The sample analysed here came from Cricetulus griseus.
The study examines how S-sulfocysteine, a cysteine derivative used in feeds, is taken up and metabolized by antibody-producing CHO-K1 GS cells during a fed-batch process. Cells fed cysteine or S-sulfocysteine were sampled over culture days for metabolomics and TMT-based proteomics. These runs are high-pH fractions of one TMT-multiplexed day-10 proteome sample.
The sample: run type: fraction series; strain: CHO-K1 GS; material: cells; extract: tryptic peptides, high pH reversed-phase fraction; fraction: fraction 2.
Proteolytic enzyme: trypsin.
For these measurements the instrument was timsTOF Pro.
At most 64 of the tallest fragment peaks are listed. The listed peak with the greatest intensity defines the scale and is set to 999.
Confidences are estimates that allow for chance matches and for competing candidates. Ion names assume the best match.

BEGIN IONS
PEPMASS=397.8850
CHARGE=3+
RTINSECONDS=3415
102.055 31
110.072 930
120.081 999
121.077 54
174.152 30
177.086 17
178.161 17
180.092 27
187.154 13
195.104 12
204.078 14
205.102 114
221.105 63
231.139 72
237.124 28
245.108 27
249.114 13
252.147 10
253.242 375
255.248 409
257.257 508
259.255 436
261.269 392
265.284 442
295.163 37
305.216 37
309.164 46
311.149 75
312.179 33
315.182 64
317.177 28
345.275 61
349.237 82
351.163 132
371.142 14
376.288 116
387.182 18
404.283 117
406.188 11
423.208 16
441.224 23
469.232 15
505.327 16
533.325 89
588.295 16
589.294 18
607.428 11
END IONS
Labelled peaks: 312.18 y2 | 441.22 y3 | 588.30 y4 | 404.28 b1 | 533.33 b2 | 423.21 y3-H2O | 376.29 a1 | 505.33 a2 | 102.06 immonium E | 110.07 immonium H | 120.08 immonium F | 305.22 intact tag
Interpretation: (+304.21)-VEAFEHR (confidence 95%)
PTMs: a TMTpro tag on the N-terminus; Bonds covered: 5 of 6; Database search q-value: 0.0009; Precursor neutral mass: 1190.633 Da